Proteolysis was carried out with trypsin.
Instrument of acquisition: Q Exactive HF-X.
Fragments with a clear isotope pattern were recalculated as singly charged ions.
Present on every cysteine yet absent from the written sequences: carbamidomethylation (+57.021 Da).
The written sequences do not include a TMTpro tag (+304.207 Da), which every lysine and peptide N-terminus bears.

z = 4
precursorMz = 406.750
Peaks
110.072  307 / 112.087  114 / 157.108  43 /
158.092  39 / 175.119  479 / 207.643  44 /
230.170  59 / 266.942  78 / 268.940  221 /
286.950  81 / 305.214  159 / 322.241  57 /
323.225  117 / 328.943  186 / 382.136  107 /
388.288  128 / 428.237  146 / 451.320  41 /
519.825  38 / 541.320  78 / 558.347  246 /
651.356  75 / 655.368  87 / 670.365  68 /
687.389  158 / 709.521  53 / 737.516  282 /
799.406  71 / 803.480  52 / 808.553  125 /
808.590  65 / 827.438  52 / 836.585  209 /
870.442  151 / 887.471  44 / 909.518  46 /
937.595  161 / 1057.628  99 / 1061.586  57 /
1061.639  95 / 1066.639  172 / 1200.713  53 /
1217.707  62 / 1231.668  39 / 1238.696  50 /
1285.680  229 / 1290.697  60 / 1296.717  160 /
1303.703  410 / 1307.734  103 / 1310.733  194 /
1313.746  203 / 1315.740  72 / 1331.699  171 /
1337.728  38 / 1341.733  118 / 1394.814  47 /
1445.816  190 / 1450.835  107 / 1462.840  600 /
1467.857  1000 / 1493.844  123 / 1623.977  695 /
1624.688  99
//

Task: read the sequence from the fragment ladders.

The precursor's neutral mass is 1622.971 Da, given m/z 406.750 and charge 4+.

The y-ion series, read from the C-terminus, with a start of 19.018 (water plus a proton):
y1 175.119: +156.101 = R
y ion 558.347: +383.228 = a stretch that the mass alone does not identify
y ion 687.389: +129.042 = E
y ion 887.471: +200.082 = a gap consistent with A + E
Whole peptide (MH+) minus the last y ion: 736.51 = K(+304.21) with the terminal +304.21

The b ladder begins at 1.007 (a proton) and is read from the N-terminus:
b1 737.516: +736.509 = K(+304.21) with the terminal +304.21
b2 808.553: +71.037 = A
b3 937.595: +129.042 = E
b4 1066.639: +129.044 = E

Together the steps give KAEE(383.228 Da)R, with each open stretch written as its mass.

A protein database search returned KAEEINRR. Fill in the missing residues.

383.228: INR, 383.228 by calculation
Calculated mass 1622.971 Da; observed 1622.971 Da.

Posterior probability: 99%
Labelled peaks:
  112.087 imm. R-NH3
  157.108 y1-H2O
  158.092 y1-NH3
  175.119 y1
  305.214 cleaved tag
  428.237 y3-NH3
  541.320 y4-NH3
  558.347 y4
  670.365 y5-NH3
  687.389 y5
  709.521 a1
  737.516 b1
  799.406 y6-NH3
  808.553 b2
  870.442 y7-NH3
  887.471 y7
  937.595 b3
  1066.639 b4
  1623.977 p